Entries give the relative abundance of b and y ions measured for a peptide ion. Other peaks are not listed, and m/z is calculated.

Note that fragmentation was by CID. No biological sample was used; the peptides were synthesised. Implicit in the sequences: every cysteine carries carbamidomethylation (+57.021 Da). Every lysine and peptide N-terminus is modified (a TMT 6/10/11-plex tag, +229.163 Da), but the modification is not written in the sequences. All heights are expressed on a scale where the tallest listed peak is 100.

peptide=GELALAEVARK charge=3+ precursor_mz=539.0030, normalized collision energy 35
188.64 [2] <y1²⁺>,
302.21 [2] <y3²⁺>,
351.74 [100] <y4²⁺>,
376.28 [42] <y1>,
416.23 [17] <b2>,
451.78 [4] <y6²⁺>,
508.33 [6] <y7²⁺>,
529.32 [6] <b3>,
532.38 [9] <y2>,
543.85 [8] <y8²⁺>,
600.36 [75] <b4>,
603.41 [2] <y3>,
620.37 [21] <b10²⁺>,
664.91 [8] <y10²⁺>,
702.48 [4] <y4>,
713.44 [34] <b5>,
784.48 [19] <b6>,
831.52 [2] <y5>,
902.56 [2] <y6>,
913.52 [49] <b7>,
1012.59 [4] <b8>,
1083.62 [2] <b9>

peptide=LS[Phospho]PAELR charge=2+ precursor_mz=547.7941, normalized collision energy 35
175.12 [7] <y1>,
288.20 [59] <y2>,
343.25 [5] <b1>,
376.67 [7] <y6²⁺>,
417.25 [5] <y3>,
488.28 [2] <y4>,
510.25 [22] <b2>,
585.34 [100] <y5>,
678.34 [7] <b4>,
752.33 [3] <y6>,
807.39 [41] <b5>,
920.47 [7] <b6>

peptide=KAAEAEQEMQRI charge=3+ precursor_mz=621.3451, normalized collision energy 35
294.22 [16] <b1²⁺>,
329.74 [5] <b2²⁺>,
365.25 [26] <b3²⁺>,
416.26 [32] <y3>,
429.78 [63] <b4²⁺>,
465.29 [16] <b5²⁺>,
529.82 [58] <b6²⁺>,
547.30 [32] <y4>,
593.85 [53] <b7²⁺>,
602.78 [11] <y10²⁺>,
658.47 [100] <b2>,
676.34 [11] <y5>,
723.89 [26] <b9²⁺>,
787.92 [21] <b10²⁺>,
804.40 [21] <y6>,
933.45 [5] <y7>,
1004.48 [16] <y8>,
1133.53 [5] <y9>

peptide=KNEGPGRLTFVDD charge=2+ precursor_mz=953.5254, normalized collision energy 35
587.43 [2] <b1>,
599.36 [2] <b7²⁺>,
701.47 [3] <b2>,
706.42 [1] <b9²⁺>,
779.96 [5] <b10²⁺>,
829.49 [8] <b11²⁺>,
830.51 [10] <b3>,
865.44 [2] <y7>,
887.54 [100] <b4>,
922.46 [3] <y8>,
1076.54 [7] <y10>,
1319.62 [1] <y12>

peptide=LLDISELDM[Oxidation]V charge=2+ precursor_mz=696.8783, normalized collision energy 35
265.12 [19] <y2>,
343.25 [5] <b1>,
380.15 [28] <y3>,
456.34 [16] <b2>,
493.23 [26] <y4>,
571.37 [12] <b3>,
622.28 [19] <y5>,
684.45 [79] <b4>,
709.31 [18] <y6>,
771.48 [42] <b5>,
822.39 [7] <y7>,
900.52 [100] <b6>,
937.42 [5] <y8>,
1013.61 [93] <b7>,
1050.50 [2] <y9>,
1128.64 [53] <b8>,
1275.67 [5] <b9>

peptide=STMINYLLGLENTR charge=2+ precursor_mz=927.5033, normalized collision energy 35
276.17 [1] <y2>,
317.20 [18] <b1>,
390.21 [37] <y3>,
418.25 [35] <b2>,
458.27 [1] <y8²⁺>,
519.25 [14] <y4>,
549.29 [72] <b3>,
632.34 [13] <y5>,
662.37 [53] <b4>,
689.36 [88] <y6>,
769.41 [1] <y13²⁺>,
776.42 [78] <b5>,
802.44 [65] <y7>,
915.53 [39] <y8>,
939.48 [77] <b6>,
1052.56 [98] <b7>,
1078.59 [45] <y9>,
1165.65 [68] <b8>,
1192.63 [100] <y10>,
1222.67 [35] <b9>,
1305.72 [57] <y11>,
1335.75 [19] <b10>,
1436.76 [33] <y12>,
1464.80 [27] <b11>,
1537.80 [31] <y13>,
1578.84 [5] <b12>,
1679.89 [11] <b13>

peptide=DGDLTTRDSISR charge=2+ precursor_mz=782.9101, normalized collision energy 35
345.20 [10] <b1>,
402.22 [1] <b2>,
462.27 [37] <y4>,
517.25 [28] <b3>,
524.79 [28] <y9²⁺>,
552.28 [3] <b8²⁺>,
577.29 [6] <y5>,
595.80 [1] <b9²⁺>,
610.82 [100] <y11²⁺>,
630.33 [1] <b4>,
652.34 [2] <b10²⁺>,
695.85 [11] <b11²⁺>,
731.38 [2] <b5>,
988.53 [4] <b7>,
1048.57 [17] <y9>,
1103.55 [29] <b8>,
1220.62 [8] <y11>,
1390.70 [4] <b11>